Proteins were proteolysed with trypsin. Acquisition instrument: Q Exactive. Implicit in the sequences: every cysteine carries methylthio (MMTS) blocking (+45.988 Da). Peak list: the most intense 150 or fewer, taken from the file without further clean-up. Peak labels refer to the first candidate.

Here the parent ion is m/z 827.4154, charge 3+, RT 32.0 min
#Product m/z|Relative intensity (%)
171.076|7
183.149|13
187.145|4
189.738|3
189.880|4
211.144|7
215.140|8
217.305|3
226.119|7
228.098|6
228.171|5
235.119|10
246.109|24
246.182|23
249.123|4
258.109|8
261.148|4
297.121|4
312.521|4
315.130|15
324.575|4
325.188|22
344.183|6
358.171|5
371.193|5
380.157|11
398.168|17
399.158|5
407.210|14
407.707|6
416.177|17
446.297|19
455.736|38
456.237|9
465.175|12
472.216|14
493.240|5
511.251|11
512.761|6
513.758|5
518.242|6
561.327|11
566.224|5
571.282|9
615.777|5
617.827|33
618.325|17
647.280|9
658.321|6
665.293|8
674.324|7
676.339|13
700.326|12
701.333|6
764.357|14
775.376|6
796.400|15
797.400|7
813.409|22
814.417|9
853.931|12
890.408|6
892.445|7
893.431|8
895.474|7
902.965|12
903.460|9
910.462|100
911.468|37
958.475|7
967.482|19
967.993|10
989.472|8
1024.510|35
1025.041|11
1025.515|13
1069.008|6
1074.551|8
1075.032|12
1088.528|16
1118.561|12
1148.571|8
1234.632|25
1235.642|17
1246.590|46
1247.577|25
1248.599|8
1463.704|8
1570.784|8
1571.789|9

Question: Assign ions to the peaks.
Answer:
m/z 246.18: y(2) +VK
m/z 446.30: y(4) +TV
m/z 561.33: y(5) +D
m/z 676.34: y(6) +D
m/z 813.41: y(7) +H
m/z 407.21: y(7) 2+
m/z 910.46: y(8) +P
m/z 455.74: y(8) 2+
m/z 1024.51: y(9) +N
m/z 512.76: y(9) 2+
m/z 1234.63: y(11) +PL
m/z 617.83: y(11) 2+
m/z 1463.70: y(13) +ND
m/z 796.40: y(14) 2+ +K
m/z 902.97: y(16) 2+ +VN
m/z 967.48: y(17) 2+ +E
m/z 1074.55: y(19) 2+ +TL
m/z 246.11: b(3) +SAS
m/z 775.38: b(8)
m/z 1246.59: b(12)
m/z 1570.78: b(15) +PLN
m/z 228.17: y(2)-H2O
m/z 215.14: y(4)-NH3 2+
m/z 892.45: y(8)-H2O
m/z 893.43: y(8)-NH3
m/z 958.48: y(17)-H2O 2+
m/z 228.10: b(3)-H2O
m/z 315.13: b(4)-H2O
m/z 416.18: b(5)-H2O
m/z 183.15: internal PL-CO
m/z 211.14: internal PL
m/z 235.12: internal PH
m/z 325.19: internal PLN
m/z 344.18: internal TLE
m/z 358.17: internal KND
m/z 465.18: internal PHDD
m/z 472.22: internal NKND
m/z 566.22: internal PHDDT
m/z 665.29: internal PHDDTV
m/z 674.32: internal PLNPHD
m/z 456.24: y(8) 2+ iso1
m/z 618.33: y(11) 2+ iso1
m/z 814.42: y(7) iso1
m/z 903.46: y(16) 2+ iso1
m/z 911.47: y(8) iso1
m/z 1025.52: y(9) iso1
m/z 1235.64: y(11) iso1
m/z 1571.79: b(15) iso1

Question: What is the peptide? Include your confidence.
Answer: SASSTLEVNKNDPLNPHDDTVVK, 0.99

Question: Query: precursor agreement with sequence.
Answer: +2.1 ppm, based on a calculated m/z of 827.4136.